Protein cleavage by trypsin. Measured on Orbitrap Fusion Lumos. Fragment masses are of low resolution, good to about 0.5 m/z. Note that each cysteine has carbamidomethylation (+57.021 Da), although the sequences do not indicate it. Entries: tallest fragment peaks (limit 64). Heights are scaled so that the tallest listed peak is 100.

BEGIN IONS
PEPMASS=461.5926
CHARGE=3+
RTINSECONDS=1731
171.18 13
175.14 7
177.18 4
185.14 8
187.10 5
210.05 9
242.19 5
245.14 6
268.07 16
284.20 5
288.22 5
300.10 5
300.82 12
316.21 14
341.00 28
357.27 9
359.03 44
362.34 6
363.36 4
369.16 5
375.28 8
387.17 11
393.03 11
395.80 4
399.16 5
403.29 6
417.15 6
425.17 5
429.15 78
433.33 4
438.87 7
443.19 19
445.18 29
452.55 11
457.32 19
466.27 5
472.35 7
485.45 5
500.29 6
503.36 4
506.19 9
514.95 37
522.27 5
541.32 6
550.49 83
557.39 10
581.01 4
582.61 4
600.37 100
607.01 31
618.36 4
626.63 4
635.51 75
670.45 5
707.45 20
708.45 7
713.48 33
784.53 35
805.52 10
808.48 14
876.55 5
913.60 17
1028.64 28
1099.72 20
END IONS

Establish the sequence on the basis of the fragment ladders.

Precursor m/z 461.5926 at 3+ works out to 1381.756 Da neutral mass.

For the y series, read from the C-terminus and start from water plus a proton (19.018):
y1 175.14: +156.12 = R
y3 375.28: +200.14 = a gap that fits A + E, or L/I + S, or T + V (order open)
y4 503.36: +128.08 = K/Q
y5 600.37: +97.01 = P
y6 713.48: +113.11 = L/I
y7 784.53: +71.05 = A
y8 913.60: +129.07 = E
y9 1028.64: +115.04 = D
y10 1099.72: +71.08 = A
Intact peptide (MH+) less the final y ion: 283.04 = a gap that fits P + W (order open)

The b ions, taken from the N-terminus, build up from a proton (1.007):
b2 171.18: +170.17 = a gap that fits A + V, or G + L/I (order open)
b3 284.20: +113.02 = L/I
b(n) 670.45: +386.25 = a gap (residues unknown)

The steps fix (170.17 Da)LADEALP(K/Q)(200.14 Da)R, where a mass stands for residues that they leave open. Read L as L or I.

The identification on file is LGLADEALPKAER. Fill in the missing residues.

Gap 170.17 -> LG (170.106)
Gap 200.14 -> AE (200.080)
Total: 1381.757 Da calculated, 1381.756 Da from the precursor.

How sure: high
What each peak is: {"175.14": "y1", "375.28": "y3", "503.36": "y4", "600.37": "y5", "713.48": "y6", "784.53": "y7", "393.03": "y7^2", "913.60": "y8", "457.32": "y8^2", "1028.64": "y9", "514.95": "y9^2", "1099.72": "y10", "550.49": "y10^2", "607.01": "y11^2", "635.51": "y12^2", "171.18": "b2", "284.20": "b3", "670.45": "b7", "541.32": "y10-H2O^2", "357.27": "y6^2 or y3-H2O"}